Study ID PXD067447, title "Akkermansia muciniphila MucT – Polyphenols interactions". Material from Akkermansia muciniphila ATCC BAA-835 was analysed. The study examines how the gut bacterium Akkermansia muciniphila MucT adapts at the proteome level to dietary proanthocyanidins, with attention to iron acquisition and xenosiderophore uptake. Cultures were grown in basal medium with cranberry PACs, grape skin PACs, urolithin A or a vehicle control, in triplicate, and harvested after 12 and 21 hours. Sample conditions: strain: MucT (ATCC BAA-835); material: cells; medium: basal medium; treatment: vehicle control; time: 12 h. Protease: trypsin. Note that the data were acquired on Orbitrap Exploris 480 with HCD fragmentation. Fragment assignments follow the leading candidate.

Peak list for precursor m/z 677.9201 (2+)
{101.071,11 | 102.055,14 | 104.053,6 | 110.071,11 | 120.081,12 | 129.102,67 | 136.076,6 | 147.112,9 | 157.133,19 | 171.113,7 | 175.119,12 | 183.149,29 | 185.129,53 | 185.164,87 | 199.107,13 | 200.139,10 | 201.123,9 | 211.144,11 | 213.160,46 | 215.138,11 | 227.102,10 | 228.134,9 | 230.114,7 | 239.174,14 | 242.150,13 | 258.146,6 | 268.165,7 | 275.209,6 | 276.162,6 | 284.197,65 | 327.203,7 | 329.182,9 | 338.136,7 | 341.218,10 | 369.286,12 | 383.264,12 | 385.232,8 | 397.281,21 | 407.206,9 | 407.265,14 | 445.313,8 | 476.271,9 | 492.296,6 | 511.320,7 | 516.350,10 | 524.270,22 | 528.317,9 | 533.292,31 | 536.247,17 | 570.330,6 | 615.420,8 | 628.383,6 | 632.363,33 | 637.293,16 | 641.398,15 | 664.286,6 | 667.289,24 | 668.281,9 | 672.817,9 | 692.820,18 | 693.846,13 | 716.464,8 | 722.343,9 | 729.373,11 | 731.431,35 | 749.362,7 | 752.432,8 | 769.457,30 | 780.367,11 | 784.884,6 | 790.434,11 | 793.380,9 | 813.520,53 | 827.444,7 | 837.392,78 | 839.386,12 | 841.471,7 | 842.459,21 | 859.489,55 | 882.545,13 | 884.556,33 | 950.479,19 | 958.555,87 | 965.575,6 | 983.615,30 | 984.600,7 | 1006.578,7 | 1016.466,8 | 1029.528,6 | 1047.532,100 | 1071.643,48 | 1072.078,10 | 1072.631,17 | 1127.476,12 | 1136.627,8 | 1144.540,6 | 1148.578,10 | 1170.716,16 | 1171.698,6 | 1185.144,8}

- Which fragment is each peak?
  immonium Q 101.071
immonium E 102.055
y1-H2O 129.102
y1 147.112
a2 157.133
b2 185.129
y2-H2O 258.146
b3 284.197
int VQV 327.203
int IVQ 341.218
a4 369.286
int AVIV 383.264
b4 397.281
y4 476.271
y5 533.292
y6 632.363
y7 731.431
y8-H2O 841.471
y8-NH3 842.459
y8 859.489
y9 958.555
y10 1071.643
y11 1170.716

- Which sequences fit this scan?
  LAVIVQVVGSLEK
Probability: 99%
Further peaks fit a co-eluting peptide: AKTQVLQITPIGLMEMTR (3+, m/z 677.38): y1 175.119, b2 200.139, y3 407.206, b5 528.317, y4 536.247, b6 641.398, y5 667.289, b7 769.457, y7 837.392, b8 882.545, y8 950.479, y9 1047.532, y10 1148.578